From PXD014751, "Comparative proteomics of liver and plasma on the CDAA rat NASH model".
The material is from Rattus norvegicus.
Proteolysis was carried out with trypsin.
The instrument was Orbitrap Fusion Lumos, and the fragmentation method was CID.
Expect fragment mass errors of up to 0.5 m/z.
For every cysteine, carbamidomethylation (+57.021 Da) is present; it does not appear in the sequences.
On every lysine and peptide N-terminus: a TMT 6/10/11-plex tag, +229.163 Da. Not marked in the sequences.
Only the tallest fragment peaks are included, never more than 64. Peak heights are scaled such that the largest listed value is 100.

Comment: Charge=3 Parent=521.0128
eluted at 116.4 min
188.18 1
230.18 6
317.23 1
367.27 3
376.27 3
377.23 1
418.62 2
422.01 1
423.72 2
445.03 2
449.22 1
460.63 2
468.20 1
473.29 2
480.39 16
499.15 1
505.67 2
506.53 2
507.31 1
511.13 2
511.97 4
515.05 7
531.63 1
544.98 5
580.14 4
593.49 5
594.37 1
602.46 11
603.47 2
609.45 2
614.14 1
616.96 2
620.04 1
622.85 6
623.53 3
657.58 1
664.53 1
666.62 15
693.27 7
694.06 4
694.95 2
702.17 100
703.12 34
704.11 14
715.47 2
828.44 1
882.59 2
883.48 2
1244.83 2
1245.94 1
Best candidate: SGVELLKK
Assignment confidence: 99%
PTMs: only the fixed ones
Cleavages seen: 6 of 7
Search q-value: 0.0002
Protein: Sulfotransferase 1B1 (Sult1b1, P52847)
Taxon: Rattus norvegicus
Peak labels:
188.18 1 = ?
230.18 6 = ?
317.23 1 = ?
367.27 3 = y2²⁺
376.27 3 = y1
377.23 1 = y1 M+1
418.62 2 = ?
422.01 1 = ?
423.72 2 = y3²⁺
445.03 2 = ?
449.22 1 = ?
460.63 2 = ?
468.20 1 = ?
473.29 2 = b3
480.39 16 = y4²⁺
499.15 1 = ?
505.67 2 = ?
506.53 2 = ?
507.31 1 = ?
511.13 2 = ?
511.97 4 = ?
515.05 7 = precursor-H2O³⁺
531.63 1 = ?
544.98 5 = y5²⁺
580.14 4 = ?
593.49 5 = b7²⁺
594.37 1 = ?
602.46 11 = b4
603.47 2 = b4 M+1
609.45 2 = ?
614.14 1 = ?
616.96 2 = ?
620.04 1 = ?
622.85 6 = y7²⁺
623.53 3 = ?
657.58 1 = ?
664.53 1 = ?
666.62 15 = ?
693.27 7 = ?
694.06 4 = ?
694.95 2 = ?
702.17 100 = ?
703.12 34 = ?
704.11 14 = ?
715.47 2 = b5
828.44 1 = ?
882.59 2 = ?
883.48 2 = ?
1244.83 2 = ?
1245.94 1 = ?